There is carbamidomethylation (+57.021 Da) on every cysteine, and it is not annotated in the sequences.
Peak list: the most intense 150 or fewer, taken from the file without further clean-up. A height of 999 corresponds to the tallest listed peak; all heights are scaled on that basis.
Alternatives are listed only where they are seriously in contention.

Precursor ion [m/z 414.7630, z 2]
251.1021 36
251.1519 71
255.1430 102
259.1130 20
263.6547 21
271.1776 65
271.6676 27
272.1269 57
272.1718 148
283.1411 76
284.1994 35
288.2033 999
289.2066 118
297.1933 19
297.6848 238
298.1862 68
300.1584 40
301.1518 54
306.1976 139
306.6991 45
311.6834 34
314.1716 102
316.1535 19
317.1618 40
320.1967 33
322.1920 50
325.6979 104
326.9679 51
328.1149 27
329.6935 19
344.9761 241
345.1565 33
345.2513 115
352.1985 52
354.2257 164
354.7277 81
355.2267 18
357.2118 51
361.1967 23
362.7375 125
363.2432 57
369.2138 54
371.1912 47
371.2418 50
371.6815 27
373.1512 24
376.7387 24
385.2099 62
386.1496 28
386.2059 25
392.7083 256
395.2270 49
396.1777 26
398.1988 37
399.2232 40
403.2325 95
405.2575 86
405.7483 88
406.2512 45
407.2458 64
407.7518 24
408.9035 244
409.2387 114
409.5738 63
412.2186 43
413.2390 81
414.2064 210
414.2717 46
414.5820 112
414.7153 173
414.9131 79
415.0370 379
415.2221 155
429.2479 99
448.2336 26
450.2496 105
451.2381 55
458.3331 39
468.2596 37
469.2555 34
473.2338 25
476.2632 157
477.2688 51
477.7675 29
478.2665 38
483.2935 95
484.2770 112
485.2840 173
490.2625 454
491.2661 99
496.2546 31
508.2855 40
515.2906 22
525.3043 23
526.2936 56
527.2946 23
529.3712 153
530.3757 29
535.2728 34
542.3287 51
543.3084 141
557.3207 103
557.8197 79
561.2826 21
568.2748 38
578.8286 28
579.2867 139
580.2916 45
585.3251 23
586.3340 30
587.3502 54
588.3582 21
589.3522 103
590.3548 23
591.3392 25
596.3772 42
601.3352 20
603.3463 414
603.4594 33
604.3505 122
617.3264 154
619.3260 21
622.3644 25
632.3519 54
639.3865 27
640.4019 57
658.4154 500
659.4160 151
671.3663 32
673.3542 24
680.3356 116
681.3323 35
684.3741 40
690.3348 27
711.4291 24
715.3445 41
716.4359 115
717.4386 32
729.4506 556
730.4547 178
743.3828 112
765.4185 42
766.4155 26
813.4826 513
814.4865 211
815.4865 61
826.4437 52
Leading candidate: VAEAIVVK
Match confidence: secure
Molecular formula: C38H69N9O11
Monoisotopic mass: 827.5117 Da
Bonds covered: 5 of 7
Taxon: Myxococcus xanthus
Precursor neutral mass: 827.511 Da
Order taken from the database: V6-K8
Fragment assignments:
| m/z | ion |
|---|---|
| 300.1584 | b3 |
| 345.2513 | y3 |
| 371.1912 | b4 |
| 458.3331 | y4 |
| 484.2770 | b5 |
| 529.3712 | y5 |
| 530.3757 | y5 M+1 |
| 640.4019 | y6-H2O |
| 658.4154 | y6 |
| 659.4160 | y6 M+1 |
| 729.4506 | y7 |
| 730.4547 | y7 M+1 |
Further peaks fit a co-eluting peptide: KDGKPLLSDLR [z=3] - y2 288.2033, b3 301.1518, y3 403.2325, b4 429.2479, y4 490.2625, y5 603.3463, b6 639.3865, y6 716.4359, y7 813.4826

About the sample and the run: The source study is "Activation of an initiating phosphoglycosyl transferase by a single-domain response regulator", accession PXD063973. Organism: Myxococcus xanthus DK 1622. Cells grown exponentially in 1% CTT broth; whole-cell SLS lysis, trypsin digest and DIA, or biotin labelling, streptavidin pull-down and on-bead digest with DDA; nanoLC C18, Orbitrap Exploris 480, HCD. Recorded for this sample: strain: DK1622 background; material: cells. Enzyme used for proteolysis: trypsin. For these measurements the instrument was Orbitrap Exploris 480 and fragmentation was done by HCD.